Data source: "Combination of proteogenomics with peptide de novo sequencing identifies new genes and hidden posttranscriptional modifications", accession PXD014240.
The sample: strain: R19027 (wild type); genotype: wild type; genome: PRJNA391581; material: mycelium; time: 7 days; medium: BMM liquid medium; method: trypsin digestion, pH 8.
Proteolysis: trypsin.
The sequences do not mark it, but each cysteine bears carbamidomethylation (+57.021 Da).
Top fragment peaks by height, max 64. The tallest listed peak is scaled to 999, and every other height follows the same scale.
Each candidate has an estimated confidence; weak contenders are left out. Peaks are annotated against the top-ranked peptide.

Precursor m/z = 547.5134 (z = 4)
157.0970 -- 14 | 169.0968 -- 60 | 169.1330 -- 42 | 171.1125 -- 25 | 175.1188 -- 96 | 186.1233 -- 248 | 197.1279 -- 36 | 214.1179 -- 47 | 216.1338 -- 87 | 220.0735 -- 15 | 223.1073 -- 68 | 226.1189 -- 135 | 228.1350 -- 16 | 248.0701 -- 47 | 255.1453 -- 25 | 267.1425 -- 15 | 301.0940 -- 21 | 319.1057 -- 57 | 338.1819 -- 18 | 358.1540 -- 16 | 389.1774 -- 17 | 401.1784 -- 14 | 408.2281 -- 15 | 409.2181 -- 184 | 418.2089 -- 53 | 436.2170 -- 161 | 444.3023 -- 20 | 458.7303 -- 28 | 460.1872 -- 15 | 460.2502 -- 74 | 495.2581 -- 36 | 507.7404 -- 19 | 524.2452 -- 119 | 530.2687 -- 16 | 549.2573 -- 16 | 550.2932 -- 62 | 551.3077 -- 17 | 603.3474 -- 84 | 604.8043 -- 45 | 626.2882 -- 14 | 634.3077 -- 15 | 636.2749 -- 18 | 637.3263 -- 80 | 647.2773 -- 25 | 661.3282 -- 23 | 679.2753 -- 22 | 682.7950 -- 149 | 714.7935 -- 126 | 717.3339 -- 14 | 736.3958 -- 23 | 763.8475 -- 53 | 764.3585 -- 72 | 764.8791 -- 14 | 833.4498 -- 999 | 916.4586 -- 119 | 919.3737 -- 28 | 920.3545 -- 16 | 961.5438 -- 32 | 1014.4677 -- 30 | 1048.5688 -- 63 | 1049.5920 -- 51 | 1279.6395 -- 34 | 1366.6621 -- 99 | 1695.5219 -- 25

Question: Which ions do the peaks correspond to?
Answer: 833.45 = y_7; 186.12 = b_2; 409.22 = y_3; 436.22 = b_4; 226.12 = internal PQ; 524.25 = y_4; 1366.66 = y_12; 175.12 = y_1; 216.13 = internal KS; 637.33 = y_5; 1048.57 = y_9; 169.10 = b_2-NH3; 319.11 = internal CSA; 418.21 = b_4-H2O; 763.85 = y_13++; 248.07 = internal CS; 604.80 = y_10++; 169.13 = internal PV-CO; 197.13 = internal PV; 1279.64 = y_11; 961.54 = y_8; 255.15 = b_3-H2O; 736.40 = y_6; 661.33 = b_6; 301.09 = internal CSA-H2O; 338.18 = y_2; 389.18 = internal YPQ; 408.23 = y_7-H2O++; 220.07 = internal CS-CO; 267.14 = b_5++

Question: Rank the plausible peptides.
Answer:
- GKSYPQCSACSKPVLDAYR, probability 99%

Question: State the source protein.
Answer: Ubiquitin-like modifier-activating enzyme ATG7 (SMACR_06539, A0A8S8ZXM5), residues 622 to 640 (not unique: other genes encoding it, 1).

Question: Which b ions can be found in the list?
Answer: b2, b4, b5 and b6.

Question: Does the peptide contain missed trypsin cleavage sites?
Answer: Total missed: 1 (after K2).